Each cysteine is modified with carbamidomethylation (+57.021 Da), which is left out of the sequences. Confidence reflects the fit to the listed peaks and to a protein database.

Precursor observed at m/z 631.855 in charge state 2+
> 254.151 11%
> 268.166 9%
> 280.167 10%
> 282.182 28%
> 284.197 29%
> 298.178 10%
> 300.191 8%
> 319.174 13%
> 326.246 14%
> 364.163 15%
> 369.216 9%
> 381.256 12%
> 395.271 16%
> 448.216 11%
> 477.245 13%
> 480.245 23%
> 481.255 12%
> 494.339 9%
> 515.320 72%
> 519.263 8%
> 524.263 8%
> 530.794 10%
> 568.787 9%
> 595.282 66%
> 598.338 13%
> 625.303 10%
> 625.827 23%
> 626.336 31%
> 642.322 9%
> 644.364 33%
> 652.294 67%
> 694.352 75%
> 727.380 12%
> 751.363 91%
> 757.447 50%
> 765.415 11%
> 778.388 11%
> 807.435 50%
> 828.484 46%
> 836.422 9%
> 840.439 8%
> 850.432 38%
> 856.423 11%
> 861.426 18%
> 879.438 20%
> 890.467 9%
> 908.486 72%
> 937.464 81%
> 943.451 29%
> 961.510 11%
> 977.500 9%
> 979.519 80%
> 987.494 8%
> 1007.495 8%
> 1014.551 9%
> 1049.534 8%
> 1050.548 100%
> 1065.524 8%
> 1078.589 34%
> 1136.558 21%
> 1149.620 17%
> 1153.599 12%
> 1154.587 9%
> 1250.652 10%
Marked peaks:
284.197 → b(3)
319.174 → y(3)
448.216 → y(4)
481.255 → y(9)-H2O(2+)
530.794 → y(10)-H2O(2+)
595.282 → y(5)
694.352 → y(6)
807.435 → y(7)
890.467 → y(8)-H2O
908.486 → y(8)
961.510 → y(9)-H2O
979.519 → y(9)
1078.589 → y(10)
1149.620 → y(11)
Hits:
#1 LAVATLVFEGSR (highly likely)
Modified residues: none
Elemental formula: C57H95N15O17
Monoisotopic mass: 1261.7030 Da
Share of listed intensity explained: 31%
Bond coverage: 9 of 11
Precursor neutral mass: 1261.695 Da
Stretches of unproven order: G10-R12

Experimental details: In terms of species, the sample is from Myxococcus xanthus. Sample conditions: material: cells; treatment: biotin 100 µM and cephalexin 35 µg/ml; time: 4 h; medium: 1% CTT liquid medium; extract: streptavidin enrichment of biotinylated proteins, on-bead tryptic digest. Proteins were proteolysed with trypsin. Instrument used: Orbitrap Exploris 480. Fragmentation used: HCD.